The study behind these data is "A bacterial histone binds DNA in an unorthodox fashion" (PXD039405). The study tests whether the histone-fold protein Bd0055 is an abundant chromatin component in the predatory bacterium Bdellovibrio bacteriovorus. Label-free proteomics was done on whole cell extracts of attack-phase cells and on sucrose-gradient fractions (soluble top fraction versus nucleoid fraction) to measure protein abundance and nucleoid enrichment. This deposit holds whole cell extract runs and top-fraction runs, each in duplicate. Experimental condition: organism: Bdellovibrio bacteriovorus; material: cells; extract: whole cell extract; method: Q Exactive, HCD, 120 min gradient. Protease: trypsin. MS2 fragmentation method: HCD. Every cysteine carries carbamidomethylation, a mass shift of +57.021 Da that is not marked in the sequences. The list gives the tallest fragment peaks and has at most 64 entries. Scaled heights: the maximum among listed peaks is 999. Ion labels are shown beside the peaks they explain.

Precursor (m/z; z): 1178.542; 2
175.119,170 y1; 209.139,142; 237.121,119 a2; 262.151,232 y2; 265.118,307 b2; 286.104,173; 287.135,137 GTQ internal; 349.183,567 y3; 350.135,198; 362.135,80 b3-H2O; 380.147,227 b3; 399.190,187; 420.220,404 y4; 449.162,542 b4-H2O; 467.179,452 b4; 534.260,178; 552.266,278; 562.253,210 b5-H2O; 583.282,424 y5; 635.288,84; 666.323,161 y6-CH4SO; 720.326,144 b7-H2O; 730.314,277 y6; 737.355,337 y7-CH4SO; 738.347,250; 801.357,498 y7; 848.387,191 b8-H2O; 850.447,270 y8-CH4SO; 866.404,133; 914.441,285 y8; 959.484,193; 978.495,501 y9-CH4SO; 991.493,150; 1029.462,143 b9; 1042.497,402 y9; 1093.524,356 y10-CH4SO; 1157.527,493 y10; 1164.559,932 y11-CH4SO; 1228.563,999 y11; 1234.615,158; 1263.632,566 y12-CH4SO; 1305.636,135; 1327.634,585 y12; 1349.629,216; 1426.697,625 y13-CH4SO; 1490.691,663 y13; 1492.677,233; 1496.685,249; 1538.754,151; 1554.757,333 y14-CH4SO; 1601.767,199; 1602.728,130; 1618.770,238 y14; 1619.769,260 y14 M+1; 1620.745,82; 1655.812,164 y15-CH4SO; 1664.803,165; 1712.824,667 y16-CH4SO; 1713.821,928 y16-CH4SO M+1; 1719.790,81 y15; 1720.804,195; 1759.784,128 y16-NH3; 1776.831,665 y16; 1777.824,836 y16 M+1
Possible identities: {"YTDSIGTQYVADQLAM[Oxidation]YASSR": "almost certain, 99%"}
PTMs: oxidation on M16
Theoretical neutral mass: 2355.0689 Da
Matched intensity: 81%
Protein's organism: Bdellovibrio bacteriovorus
Precursor neutral mass: 2355.069 Da
Order not fixed by the main ion series: Y1-T2